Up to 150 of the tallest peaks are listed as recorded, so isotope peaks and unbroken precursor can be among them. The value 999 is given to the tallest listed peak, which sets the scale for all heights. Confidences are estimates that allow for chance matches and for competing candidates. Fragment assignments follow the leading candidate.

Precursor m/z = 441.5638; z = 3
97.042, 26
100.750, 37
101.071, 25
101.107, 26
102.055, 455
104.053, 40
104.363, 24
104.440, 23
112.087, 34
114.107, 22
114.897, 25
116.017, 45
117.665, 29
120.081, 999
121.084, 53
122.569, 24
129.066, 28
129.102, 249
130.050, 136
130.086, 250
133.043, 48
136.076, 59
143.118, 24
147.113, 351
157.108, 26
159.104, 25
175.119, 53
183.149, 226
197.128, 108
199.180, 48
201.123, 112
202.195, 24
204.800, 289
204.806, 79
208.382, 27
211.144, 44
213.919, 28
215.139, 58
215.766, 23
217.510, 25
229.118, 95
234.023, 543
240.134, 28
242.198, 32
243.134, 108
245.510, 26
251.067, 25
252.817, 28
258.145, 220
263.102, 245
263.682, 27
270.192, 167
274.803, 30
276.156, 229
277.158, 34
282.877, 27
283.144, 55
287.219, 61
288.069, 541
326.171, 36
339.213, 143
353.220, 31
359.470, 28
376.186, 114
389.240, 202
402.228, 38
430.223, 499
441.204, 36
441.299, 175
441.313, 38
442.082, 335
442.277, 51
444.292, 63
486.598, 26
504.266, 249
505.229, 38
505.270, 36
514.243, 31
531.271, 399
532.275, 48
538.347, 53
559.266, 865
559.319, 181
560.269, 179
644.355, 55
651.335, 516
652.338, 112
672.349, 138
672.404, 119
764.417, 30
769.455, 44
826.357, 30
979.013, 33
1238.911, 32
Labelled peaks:
101.107 Imm-K
102.055 Imm-E
112.087 Imm-R-NH3
120.081 Imm-F
121.084 Imm-F+i
129.102 y1-H2O
130.086 y1-NH3
133.043 Imm-C(cam)
147.113 y1
201.123 internal DL-CO
215.139 internal EI-CO
229.118 internal DL
242.198 a2
243.134 internal EI
258.145 y2-H2O
263.102 internal FD
270.192 b2
276.156 y2
277.158 y2+i
326.171 y5^2
376.186 internal IFD
389.240 y3
402.228 a3
430.223 b3
504.266 y4
505.229 internal EIFD
505.270 y4+i
531.271 a4
532.275 a4+i
559.266 b4
560.269 b4+i
644.355 a5
651.335 y5
652.338 y5+i
672.349 b5
764.417 y6
Ranking:
1. RLC[Carbamidomethyl]EIFDLEK (almost certain, 99%)
Mods: carbamidomethylation on C3; Monoisotopic mass: 1321.6700 Da; Error: -0.3 ppm; Explained intensity: 62%; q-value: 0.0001; Observed mass: 1321.670 Da

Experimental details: Enzyme used for proteolysis: trypsin. The mass spectrometer was Q Exactive.